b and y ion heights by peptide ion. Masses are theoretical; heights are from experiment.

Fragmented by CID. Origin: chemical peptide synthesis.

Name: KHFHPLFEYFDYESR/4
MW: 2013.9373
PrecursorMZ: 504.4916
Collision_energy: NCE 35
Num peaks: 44
175.119 1 y1
184.101 1 b4^3
196.100 1 y3^2
207.118 1 b3^2
216.452 1 b5^3
254.147 1 b6^3
262.151 14 y2
266.161 1 b2
275.648 1 b4^2
277.632 13 y4^2
303.169 1 b7^3
324.174 1 b5^2
335.146 11 y5^2
346.184 1 b8^3
391.194 22 y3
400.538 2 b9^3
408.680 6 y6^2
413.230 1 b3
454.250 2 b7^2
490.211 3 y7^2
518.772 11 b8^2
534.912 1 y12^3
550.288 1 b4
554.257 22 y4
600.303 100 b9^2
614.282 2 b14^3
628.267 1 y9^2
629.621 7 y14^3
647.341 1 b5
669.284 24 y5
673.838 30 b10^2
684.809 1 y10^2
731.351 57 b11^2
760.425 1 b6
801.865 1 y12^2
812.883 4 b12^2
816.352 1 y6
875.399 1 y13^2
877.404 1 b13^2
907.494 1 b7
979.416 1 y7
1036.536 1 b8
1199.600 1 b9
1255.527 1 y9

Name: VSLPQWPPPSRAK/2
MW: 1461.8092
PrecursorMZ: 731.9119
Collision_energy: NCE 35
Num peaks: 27
300.192 1 b3
328.198 1 y6^2
374.251 1 y3
397.245 1 b4
461.283 1 y4
469.764 2 y8^2
525.303 4 b5
533.793 1 y9^2
558.336 4 y5
582.320 39 y10^2
623.341 1 b11^2
638.862 14 y11^2
655.389 13 y6
658.859 3 b12^2
682.378 4 y12^2
711.382 14 b6
752.441 100 y7
808.435 4 b7
905.488 1 b8
938.521 14 y8
1002.541 1 b9
1066.579 2 y9
1089.573 1 b10
1163.632 7 y10
1245.674 1 b11
1276.716 1 y11
1316.711 2 b12

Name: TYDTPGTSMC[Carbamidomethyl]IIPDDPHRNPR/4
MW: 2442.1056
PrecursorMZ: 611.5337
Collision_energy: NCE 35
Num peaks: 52
175.119 1 y1
181.443 1 y4^3
227.130 2 y5^3
259.481 1 y6^3
265.118 8 b2
271.662 1 y4^2
272.172 2 y2
336.165 1 y8^3
340.191 1 y5^2
368.516 9 y9^3
380.145 8 b3
386.215 2 y3
388.717 48 y6^2
406.211 12 y10^3
446.231 20 y7^2
481.193 25 b4
497.249 29 y12^3
503.744 7 y8^2
540.929 32 y13^3
542.316 5 y4
552.271 100 y9^2
569.940 23 y14^3
578.246 7 b5
603.623 22 y15^3
622.630 1 y16^3
635.267 3 b6
665.355 84 y11^2
679.375 1 y5
686.640 2 b18^3
688.663 2 y18^3
724.654 4 b19^3
727.005 26 y19^3
736.315 10 b7
745.370 80 y12^2
776.427 6 y6
781.360 2 y20^3
810.890 13 y13^2
823.347 13 b8
854.406 3 y14^2
891.454 2 y7
904.930 1 y15^2
933.441 1 y16^2
951.406 1 b17^2
954.387 4 b9
981.967 2 y17^2
1006.481 1 y8
1029.456 1 b18^2
1032.491 1 y18^2
1086.478 1 b19^2
1114.418 4 b10
1227.502 9 b11
1340.586 1 b12

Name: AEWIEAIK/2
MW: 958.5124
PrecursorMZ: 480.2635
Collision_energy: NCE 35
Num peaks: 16
147.113 3 y1
201.087 27 b2
260.197 2 y2
287.184 1 y5^2
331.234 3 y3
380.224 14 y6^2
387.166 10 b3
444.745 2 y7^2
460.277 10 y4
500.250 4 b4
573.361 19 y5
629.293 2 b5
700.330 3 b6
759.440 100 y6
813.414 10 b7
888.483 1 y7

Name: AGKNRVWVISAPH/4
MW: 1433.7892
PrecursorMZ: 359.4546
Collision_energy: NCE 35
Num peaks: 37
127.068 1 y2^2
129.066 1 b2
129.084 1 b3^2
156.077 1 y1
162.587 1 y3^2
176.440 1 b5^3
186.106 1 b4^2
206.103 3 y4^2
209.463 1 b6^3
253.130 3 y2
257.161 1 b3
262.645 3 y5^2
264.156 1 b5^2
271.489 1 b7^3
304.512 1 b8^3
324.167 2 y3
342.207 22 b9^3
371.204 3 b4
371.217 3 b10^3
394.896 1 b11^3
405.219 1 y7^2
406.730 2 b7^2
411.199 42 y4
427.247 1 b12^3
436.251 1 y11^3
456.264 100 b8^2
512.806 9 b9^2
524.283 1 y5
527.305 1 b5
556.322 1 b10^2
591.841 1 b11^2
626.373 1 b6
640.367 1 b12^2
682.383 1 y12^2
812.453 1 b7
908.499 1 y8
911.521 1 b8

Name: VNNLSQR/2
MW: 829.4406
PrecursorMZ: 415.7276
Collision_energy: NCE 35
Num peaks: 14
175.119 25 y1
214.119 44 b2
252.150 1 y4^2
303.178 64 y2
309.172 6 y5^2
328.162 29 b3
366.193 12 y6^2
390.210 100 y3
441.246 22 b4
503.294 24 y4
528.278 1 b5
617.337 73 y5
656.336 7 b6
731.379 10 y6

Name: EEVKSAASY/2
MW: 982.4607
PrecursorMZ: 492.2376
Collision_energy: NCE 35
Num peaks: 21
182.081 77 y1
243.632 1 b4^2
259.092 5 b2
269.113 100 y2
287.148 1 b5^2
340.150 43 y3
358.161 6 b3
358.185 6 b7^2
363.195 5 y7^2
401.701 3 b8^2
411.187 5 y4
427.716 1 y8^2
486.256 1 b4
498.219 14 y5
573.288 1 b5
626.314 79 y6
644.325 2 b6
715.362 8 b7
725.383 15 y7
802.394 10 b8
854.425 1 y8

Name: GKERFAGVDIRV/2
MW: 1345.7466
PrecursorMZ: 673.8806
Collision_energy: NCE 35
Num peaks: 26
274.187 1 y2
315.166 1 b3
345.190 1 b6^2
365.216 1 y7^2
387.271 62 y3
423.235 1 b8^2
471.267 1 b4
480.749 1 b9^2
502.298 1 y4
516.801 4 y9^2
537.291 1 b10^2
581.322 1 y10^2
601.367 1 y5
615.341 7 b11^2
618.336 1 b5
645.370 1 y11^2
658.388 1 y6
689.373 1 b6
729.425 1 y7
746.394 1 b7
845.463 1 b8
876.494 2 y8
960.490 100 b9
1032.595 1 y9
1073.574 1 b10
1229.675 1 b11

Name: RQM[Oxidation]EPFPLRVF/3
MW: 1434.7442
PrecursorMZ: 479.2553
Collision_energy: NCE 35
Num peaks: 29
143.087 1 b2^2
166.086 5 y1
211.132 1 y3^2
265.155 1 y2
281.126 2 b4^2
285.167 1 b2
316.200 100 y5^2
329.652 21 b5^2
389.734 24 y6^2
403.187 47 b6^2
421.256 2 y3
432.202 2 b3
438.261 9 y7^2
451.713 4 b7^2
502.782 1 y8^2
508.255 1 b8^2
534.340 4 y4
561.245 12 b4
576.299 1 y9^2
586.306 2 b9^2
631.393 89 y5
635.840 9 b10^2
640.329 1 y10^2
658.298 9 b5
778.461 1 y6
805.366 29 b6
875.514 1 y7
1004.556 1 y8
1171.604 1 b9

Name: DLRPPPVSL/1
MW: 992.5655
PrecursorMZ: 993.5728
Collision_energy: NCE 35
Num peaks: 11
385.219 8 b3
415.255 1 y4
482.272 1 b4
512.308 6 y5
579.325 1 b5
609.361 27 y6
676.378 1 b6
765.462 6 y7
775.446 1 b7
862.478 6 b8
878.546 100 y8